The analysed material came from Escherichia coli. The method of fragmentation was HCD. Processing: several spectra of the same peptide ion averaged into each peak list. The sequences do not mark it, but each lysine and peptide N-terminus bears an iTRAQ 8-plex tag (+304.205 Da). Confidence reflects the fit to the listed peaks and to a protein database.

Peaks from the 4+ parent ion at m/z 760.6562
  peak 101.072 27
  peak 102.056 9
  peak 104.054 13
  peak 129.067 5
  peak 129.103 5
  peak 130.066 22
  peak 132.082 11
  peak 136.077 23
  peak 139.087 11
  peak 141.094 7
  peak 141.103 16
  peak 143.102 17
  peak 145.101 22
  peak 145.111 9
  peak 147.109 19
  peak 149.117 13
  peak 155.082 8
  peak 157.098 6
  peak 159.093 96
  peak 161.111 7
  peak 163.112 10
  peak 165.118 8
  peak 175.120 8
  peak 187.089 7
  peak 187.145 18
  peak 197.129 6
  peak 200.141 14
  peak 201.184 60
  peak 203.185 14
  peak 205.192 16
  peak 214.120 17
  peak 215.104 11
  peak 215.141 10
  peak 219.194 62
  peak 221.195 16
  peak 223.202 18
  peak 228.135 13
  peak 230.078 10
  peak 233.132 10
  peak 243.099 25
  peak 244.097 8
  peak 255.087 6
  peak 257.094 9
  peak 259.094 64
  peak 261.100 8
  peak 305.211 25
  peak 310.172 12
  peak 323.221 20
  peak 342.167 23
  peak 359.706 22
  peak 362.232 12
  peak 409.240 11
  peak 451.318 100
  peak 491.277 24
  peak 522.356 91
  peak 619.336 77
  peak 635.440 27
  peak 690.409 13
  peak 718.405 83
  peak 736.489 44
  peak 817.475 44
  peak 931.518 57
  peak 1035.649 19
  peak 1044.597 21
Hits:
* GEQVVNIGSQDMNDNVWLTLAK [confident, 99%]
Modified residues: only the fixed ones
Chemical formula: C118[13C]14H215N35[15N]2O42S
Calculated monoisotopic mass: 3038.5956 Da
Intensity explained: 58%
Bonds covered: 12 of 21
Source protein: L-asparaginase 2 (ansB, P00805)
Position in protein: 72-93
Peak identities: 451.318 y1 | 522.356 y2 | 635.440 y3 | 736.489 y4 | 1035.649 y6 | 362.232 b1 | 491.277 b2 | 619.336 b3 | 718.405 b4 | 817.475 b5 | 931.518 b6 | 1044.597 b7 | 690.409 a4 | 187.145 internal-LT-CO | 197.129 internal-LT-H2O | 200.141 internal-QV-CO | 214.120 internal-VN | 215.141 internal-LT | 228.135 internal-QV | 230.078 internal-ND | 244.097 internal-QD | 101.072 imm(Q) | 102.056 imm(E) | 104.054 imm(M) | 159.093 imm(W) | 305.211 cleaved tag